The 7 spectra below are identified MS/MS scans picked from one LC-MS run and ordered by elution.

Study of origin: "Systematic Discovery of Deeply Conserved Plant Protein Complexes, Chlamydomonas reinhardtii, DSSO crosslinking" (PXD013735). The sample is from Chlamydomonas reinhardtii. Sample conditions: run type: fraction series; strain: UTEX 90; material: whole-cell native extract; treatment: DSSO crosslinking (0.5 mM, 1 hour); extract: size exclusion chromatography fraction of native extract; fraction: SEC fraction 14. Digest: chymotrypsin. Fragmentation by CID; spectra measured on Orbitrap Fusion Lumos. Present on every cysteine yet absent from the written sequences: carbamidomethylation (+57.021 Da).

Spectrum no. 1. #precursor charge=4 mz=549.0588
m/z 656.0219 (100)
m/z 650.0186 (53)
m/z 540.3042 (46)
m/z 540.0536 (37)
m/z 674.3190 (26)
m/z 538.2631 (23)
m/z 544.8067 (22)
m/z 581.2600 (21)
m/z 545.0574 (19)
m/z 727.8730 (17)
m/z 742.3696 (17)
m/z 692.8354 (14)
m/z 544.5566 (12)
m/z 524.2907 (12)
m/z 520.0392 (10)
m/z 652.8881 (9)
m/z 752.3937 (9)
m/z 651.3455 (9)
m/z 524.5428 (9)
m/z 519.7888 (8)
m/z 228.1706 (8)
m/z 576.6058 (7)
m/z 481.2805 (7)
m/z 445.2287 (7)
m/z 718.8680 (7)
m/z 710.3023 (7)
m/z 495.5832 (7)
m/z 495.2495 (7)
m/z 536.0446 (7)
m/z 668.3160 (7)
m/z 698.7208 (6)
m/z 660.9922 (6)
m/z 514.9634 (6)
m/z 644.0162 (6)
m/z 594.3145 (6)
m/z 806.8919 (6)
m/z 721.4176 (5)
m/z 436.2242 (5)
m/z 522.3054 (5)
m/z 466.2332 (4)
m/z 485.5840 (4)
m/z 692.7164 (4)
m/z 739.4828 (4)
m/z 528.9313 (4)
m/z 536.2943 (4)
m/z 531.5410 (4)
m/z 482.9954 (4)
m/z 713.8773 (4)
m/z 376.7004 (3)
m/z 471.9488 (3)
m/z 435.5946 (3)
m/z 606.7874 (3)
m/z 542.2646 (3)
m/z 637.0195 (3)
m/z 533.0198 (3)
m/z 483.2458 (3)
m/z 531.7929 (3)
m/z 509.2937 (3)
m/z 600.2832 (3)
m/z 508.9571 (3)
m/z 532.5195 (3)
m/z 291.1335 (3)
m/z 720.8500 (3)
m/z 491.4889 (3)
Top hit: VKGKVVQPKQPDHTESRLF 99%
Labelled peaks: 522.3054 = y4, 651.3455 = y5, 752.3937 = y6, 376.7004 = y6(2+), 445.2287 = y7(2+), 727.8730 = y12(2+), 485.5840 = y12(3+), 594.3145 = y15(3+), 637.0195 = y16(3+), 656.0219 = y17(3+), 698.7208 = y18(3+), 524.2907 = y18(4+), 228.1706 = b2, 739.4828 = b7, 652.8881 = b12(2+), 435.5946 = b12(3+), 721.4176 = b13(2+), 481.2805 = b13(3+), 514.9634 = b14(3+), 436.2242 = y7-18(2+), 542.2646 = y9-18(2+), 606.7874 = y10-17(2+), 718.8680 = y12-18(2+), 544.5566 = precursor-18(4+), 544.8067 = precursor-17(4+), 524.5428 = y18(4+) iso1, 545.0574 = precursor-17(4+) iso1

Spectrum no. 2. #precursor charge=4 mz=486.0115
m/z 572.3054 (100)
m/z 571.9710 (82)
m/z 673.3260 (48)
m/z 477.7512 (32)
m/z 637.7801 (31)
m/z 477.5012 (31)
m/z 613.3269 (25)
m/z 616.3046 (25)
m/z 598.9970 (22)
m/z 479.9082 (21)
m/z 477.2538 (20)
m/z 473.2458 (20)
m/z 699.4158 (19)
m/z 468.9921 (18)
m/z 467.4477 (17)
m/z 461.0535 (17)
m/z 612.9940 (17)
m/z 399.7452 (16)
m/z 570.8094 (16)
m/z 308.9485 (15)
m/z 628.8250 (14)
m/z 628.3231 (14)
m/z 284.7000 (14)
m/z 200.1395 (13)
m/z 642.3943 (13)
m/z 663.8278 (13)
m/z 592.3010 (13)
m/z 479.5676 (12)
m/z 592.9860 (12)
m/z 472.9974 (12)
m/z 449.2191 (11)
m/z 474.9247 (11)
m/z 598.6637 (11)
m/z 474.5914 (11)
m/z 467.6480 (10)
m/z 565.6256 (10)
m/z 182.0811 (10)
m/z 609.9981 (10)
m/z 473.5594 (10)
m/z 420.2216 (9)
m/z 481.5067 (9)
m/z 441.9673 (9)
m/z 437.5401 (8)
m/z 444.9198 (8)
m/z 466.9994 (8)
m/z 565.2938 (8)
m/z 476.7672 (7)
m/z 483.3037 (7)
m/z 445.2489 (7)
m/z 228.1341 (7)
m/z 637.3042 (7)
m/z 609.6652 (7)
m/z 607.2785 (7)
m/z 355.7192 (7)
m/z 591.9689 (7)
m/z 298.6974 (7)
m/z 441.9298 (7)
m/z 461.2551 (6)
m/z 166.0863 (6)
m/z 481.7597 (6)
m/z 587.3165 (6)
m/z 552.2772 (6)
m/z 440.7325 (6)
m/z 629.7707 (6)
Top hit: NIRVINGAARLRSQEDE 90%
Labelled peaks: 552.2772 = y9(2+), 616.3046 = y11(2+), 673.3260 = y12(2+), 449.2191 = y12(3+), 571.9710 = y15(3+), 609.6652 = y16(3+), 228.1341 = b2, 483.3037 = b4, 298.6974 = b5(2+), 355.7192 = b6(2+), 598.6637 = b16(3+), 200.1395 = a2, 481.5067 = precursor-18(4+), 481.7597 = precursor-17(4+), 572.3054 = y15(3+) iso1, 598.9970 = b16(3+) iso1, 609.9981 = y16(3+) iso1

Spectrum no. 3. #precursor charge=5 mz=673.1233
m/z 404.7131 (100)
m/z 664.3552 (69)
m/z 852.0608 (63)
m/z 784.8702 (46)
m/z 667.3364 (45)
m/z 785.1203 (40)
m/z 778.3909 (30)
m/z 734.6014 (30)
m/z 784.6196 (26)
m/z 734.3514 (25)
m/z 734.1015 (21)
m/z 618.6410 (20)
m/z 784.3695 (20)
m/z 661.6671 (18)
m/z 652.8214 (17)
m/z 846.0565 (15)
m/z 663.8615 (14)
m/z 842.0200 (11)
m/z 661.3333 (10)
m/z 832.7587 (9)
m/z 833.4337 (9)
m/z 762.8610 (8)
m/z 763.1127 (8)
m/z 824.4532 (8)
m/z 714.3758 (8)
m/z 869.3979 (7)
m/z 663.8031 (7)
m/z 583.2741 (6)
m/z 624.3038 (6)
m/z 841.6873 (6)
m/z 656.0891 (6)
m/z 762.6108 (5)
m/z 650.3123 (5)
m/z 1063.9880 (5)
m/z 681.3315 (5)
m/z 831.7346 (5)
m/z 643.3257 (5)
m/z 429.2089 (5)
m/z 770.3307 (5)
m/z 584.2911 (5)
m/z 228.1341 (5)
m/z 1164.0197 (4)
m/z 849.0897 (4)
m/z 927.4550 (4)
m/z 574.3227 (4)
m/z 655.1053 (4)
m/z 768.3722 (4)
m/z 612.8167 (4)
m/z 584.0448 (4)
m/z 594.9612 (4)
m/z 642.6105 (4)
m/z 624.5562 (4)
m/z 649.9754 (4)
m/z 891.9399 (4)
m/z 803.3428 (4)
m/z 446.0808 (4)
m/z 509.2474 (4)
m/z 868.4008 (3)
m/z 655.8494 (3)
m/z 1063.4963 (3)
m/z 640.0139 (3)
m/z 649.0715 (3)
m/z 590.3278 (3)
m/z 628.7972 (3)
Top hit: VQSNPDEVCPAGWKPGDKTM[Oxidation]KPDPKGSKEY 90%
Labelled peaks: 583.2741 = y5, 404.7131 = y7(2+), 778.3909 = y21(3+), 831.7346 = y22(3+), 228.1341 = b2, 429.2089 = b4, 770.3307 = b7, 869.3979 = b8, 852.0608 = b23(3+)

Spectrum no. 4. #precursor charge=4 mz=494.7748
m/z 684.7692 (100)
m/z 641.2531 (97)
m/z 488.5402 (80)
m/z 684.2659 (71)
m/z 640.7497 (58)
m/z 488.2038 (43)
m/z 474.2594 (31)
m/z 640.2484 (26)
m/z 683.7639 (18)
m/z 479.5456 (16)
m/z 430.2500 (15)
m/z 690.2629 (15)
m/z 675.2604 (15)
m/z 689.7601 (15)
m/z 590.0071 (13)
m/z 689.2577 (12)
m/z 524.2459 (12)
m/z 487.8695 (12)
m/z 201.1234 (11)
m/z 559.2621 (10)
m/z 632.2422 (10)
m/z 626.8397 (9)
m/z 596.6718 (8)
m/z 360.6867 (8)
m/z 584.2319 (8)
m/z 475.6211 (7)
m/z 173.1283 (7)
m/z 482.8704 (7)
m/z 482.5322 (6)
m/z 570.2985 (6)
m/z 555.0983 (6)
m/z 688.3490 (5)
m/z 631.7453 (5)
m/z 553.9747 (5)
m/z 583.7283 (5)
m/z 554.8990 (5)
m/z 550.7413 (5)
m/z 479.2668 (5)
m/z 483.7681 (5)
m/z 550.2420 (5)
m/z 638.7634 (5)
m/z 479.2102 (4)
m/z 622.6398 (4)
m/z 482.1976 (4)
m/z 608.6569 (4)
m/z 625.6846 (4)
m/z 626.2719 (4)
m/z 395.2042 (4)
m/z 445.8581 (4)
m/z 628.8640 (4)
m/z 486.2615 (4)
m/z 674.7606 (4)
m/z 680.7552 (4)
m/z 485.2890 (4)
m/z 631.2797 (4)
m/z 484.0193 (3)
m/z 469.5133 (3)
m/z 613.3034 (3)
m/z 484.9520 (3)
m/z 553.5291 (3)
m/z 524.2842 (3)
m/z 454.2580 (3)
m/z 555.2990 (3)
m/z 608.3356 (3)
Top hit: TSKLEELKAKGAPVEGRY 90%
Labelled peaks: 395.2042 = y3, 524.2459 = y4, 360.6867 = y6(2+), 524.2842 = y10(2+), 430.2500 = y12(3+), 553.9747 = y15(3+), 596.6718 = y16(3+), 625.6846 = y17(3+), 469.5133 = y17(4+), 688.3490 = b6, 628.8640 = b12(2+), 484.9520 = b14(3+), 485.2890 = b14(3+) iso1

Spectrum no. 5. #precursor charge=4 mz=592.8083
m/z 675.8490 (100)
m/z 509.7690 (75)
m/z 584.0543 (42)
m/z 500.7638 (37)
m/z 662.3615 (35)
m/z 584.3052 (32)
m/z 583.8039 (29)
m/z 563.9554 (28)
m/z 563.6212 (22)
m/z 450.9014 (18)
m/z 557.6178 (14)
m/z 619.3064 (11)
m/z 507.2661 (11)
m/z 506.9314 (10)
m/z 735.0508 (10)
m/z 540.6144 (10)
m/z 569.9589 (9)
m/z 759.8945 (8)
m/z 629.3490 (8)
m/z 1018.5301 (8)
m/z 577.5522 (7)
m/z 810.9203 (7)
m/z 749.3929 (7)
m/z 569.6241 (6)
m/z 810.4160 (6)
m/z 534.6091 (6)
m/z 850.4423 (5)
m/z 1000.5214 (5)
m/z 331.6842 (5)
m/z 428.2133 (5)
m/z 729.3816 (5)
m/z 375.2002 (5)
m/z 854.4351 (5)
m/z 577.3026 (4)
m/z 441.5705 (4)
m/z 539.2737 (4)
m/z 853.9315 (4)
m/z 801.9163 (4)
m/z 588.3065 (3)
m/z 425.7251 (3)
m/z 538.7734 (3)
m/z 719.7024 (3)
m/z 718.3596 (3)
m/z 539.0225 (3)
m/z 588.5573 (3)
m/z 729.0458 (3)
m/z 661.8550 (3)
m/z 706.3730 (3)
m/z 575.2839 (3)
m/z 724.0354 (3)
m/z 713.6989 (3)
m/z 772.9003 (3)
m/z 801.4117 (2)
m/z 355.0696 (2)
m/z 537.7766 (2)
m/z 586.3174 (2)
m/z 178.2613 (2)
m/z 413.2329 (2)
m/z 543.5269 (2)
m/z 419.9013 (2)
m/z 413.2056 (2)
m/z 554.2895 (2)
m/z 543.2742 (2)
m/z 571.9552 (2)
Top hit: VVHGTERTGHYLPATSPRVGSF 90%
Labelled peaks: 662.3615 = y6, 331.6842 = y6(2+), 749.3929 = y7, 375.2002 = y7(2+), 850.4423 = y8, 425.7251 = y8(2+), 1018.5301 = y10, 509.7690 = y10(2+), 724.0354 = y20(3+), 543.2742 = y20(4+), 537.7766 = b10(2+), 619.3064 = b11(2+), 413.2056 = b11(3+), 675.8490 = b12(2+), 450.9014 = b12(3+), 759.8945 = b14(2+), 506.9314 = b14(3+), 810.4160 = b15(2+), 540.6144 = b15(3+), 853.9315 = b16(2+), 569.6241 = b16(3+), 735.0508 = b21(3+), 1000.5214 = y10-18, 500.7638 = y10-18(2+), 801.4117 = b15-18(2+), 588.3065 = precursor-18(4+), 588.5573 = precursor-17(4+), 507.2661 = b14(3+) iso1, 543.5269 = y20(4+) iso1, 569.9589 = b16(3+) iso1, 801.9163 = b15-18(2+) iso1, 810.9203 = b15(2+) iso1, 854.4351 = b16(2+) iso1

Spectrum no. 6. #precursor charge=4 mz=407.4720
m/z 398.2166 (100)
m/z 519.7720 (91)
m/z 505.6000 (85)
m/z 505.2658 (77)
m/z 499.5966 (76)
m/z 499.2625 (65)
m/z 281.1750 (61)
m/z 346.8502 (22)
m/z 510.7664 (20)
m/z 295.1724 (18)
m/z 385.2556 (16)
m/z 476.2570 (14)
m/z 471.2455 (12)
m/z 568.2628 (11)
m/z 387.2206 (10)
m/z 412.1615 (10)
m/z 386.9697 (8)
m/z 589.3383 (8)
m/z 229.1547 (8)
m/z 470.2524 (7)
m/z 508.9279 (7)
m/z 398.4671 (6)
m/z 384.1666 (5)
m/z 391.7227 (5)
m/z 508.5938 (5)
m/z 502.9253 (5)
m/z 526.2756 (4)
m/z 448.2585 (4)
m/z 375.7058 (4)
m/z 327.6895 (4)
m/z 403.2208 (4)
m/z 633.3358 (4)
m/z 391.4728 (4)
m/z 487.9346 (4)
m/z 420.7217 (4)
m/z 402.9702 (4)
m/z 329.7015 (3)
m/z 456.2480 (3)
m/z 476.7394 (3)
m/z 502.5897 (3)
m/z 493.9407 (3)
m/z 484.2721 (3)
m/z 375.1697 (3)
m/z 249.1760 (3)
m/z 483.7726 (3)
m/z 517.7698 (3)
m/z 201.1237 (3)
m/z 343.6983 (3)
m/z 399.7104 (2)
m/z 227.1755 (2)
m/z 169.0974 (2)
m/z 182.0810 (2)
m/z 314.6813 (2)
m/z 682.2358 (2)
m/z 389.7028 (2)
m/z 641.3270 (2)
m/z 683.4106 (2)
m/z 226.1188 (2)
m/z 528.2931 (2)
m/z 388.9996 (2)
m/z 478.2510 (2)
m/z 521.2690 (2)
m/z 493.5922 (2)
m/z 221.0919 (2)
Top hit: ISKM[Oxidation]IPTADKGRFF 99%
Labelled peaks: 526.2756 = y4, 327.6895 = y5(2+), 420.7217 = y7(2+), 471.2455 = y8(2+), 519.7720 = y9(2+), 346.8502 = y9(3+), 505.2658 = y13(3+), 201.1237 = b2, 476.2570 = b4, 589.3383 = b5, 295.1724 = b5(2+), 343.6983 = b6(2+), 487.9346 = b13(3+), 510.7664 = y9-18(2+), 478.2510 = b9-18(2+), 448.2585 = a4, 391.4728 = precursor-64(4+), 402.9702 = precursor-18(4+), 391.7227 = precursor-64(4+) iso1, 403.2208 = precursor-18(4+) iso1, 505.6000 = y13(3+) iso1

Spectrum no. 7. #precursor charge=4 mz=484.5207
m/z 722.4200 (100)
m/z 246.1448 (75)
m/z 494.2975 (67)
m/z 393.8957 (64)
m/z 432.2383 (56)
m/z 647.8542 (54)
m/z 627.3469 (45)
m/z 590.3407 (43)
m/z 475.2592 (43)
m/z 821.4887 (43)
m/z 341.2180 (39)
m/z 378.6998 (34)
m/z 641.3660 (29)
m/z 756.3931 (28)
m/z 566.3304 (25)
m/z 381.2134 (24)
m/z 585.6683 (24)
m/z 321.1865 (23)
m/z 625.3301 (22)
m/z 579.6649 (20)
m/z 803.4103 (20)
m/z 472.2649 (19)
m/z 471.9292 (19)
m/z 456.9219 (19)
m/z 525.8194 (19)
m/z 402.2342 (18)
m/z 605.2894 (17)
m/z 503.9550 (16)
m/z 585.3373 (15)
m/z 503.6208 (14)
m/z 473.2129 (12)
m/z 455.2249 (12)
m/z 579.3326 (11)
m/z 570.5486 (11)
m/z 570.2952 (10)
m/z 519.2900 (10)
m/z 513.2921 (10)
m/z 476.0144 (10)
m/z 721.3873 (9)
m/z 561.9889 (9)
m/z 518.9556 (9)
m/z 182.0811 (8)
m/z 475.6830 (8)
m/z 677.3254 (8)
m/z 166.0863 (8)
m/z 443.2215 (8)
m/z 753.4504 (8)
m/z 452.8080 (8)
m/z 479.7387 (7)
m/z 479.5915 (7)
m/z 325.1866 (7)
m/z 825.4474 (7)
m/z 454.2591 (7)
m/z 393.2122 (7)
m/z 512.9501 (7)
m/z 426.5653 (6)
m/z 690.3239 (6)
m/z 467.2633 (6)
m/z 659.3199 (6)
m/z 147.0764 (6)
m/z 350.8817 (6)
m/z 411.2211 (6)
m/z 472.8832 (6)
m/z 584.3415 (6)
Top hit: KPKSVKDVPAEDFIKAY 90%
Labelled peaks: 182.0811 = y1, 381.2134 = y3, 494.2975 = y4, 641.3660 = y5, 321.1865 = y5(2+), 756.3931 = y6, 378.6998 = y6(2+), 443.2215 = y7(2+), 525.8194 = b10(2+), 350.8817 = b10(3+), 590.3407 = b11(2+), 393.8957 = b11(3+), 647.8542 = b12(2+), 432.2383 = b12(3+), 721.3873 = b13(2+), 518.9556 = b14(3+), 585.3373 = b16(3+), 519.2900 = b14(3+) iso1, 585.6683 = b16(3+) iso1